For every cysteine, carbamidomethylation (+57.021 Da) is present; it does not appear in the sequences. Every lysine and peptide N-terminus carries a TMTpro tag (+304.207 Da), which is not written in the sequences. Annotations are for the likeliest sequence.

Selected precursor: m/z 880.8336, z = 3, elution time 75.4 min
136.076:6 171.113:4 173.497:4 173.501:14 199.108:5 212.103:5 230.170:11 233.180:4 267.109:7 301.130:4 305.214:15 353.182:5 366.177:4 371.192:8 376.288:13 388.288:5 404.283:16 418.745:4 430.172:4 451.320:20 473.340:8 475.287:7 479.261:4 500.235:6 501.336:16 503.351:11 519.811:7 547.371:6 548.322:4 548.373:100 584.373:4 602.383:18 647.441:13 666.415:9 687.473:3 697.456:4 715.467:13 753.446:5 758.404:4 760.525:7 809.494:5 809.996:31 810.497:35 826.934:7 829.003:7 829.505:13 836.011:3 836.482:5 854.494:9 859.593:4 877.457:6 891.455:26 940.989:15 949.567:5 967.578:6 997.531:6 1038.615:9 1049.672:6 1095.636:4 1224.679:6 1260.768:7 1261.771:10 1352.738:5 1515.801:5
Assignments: 548.37 y2; 891.46 b13^2; 451.32 y1; 404.28 b1; 305.21 cleaved tag; 940.99 b14^2; 647.44 y3; 376.29 a1; 503.35 b2; 1038.62 b7; 854.49 b5; 666.42 b3; 371.19 int. LAGE; 826.93 b12^2; 267.11 int. HE; 760.53 y4; 997.53 b15^2; 967.58 b6; 1224.68 b9; 136.08 imm(Y); 753.45 b4; 1352.74 b10; 1515.80 b11; 949.57 b6-18; 836.48 b5-18; 366.18 int. HEV; 859.59 y5; 301.13 int. YH; 430.17 int. YHE; 479.26 int. HEVL; 1095.64 b8
Best candidate: VVYSTLAGEQYHEVLVPK, high, 99%
Mods: only the fixed ones; Calculated mass: 2639.4820 Da; Bonds covered: 17 of 17; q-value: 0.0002; Protein: Tenascin-R (Tnr, Q05546); Location: 625-642; Species: Rattus norvegicus; Observed mass: 2639.479 Da

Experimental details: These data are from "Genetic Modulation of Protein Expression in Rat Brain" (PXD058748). Sample organism: Rattus norvegicus. Sample conditions: material: whole brain. Protease for the digest: trypsin. Peptides were fragmented with HCD and the spectra were recorded on Orbitrap Fusion.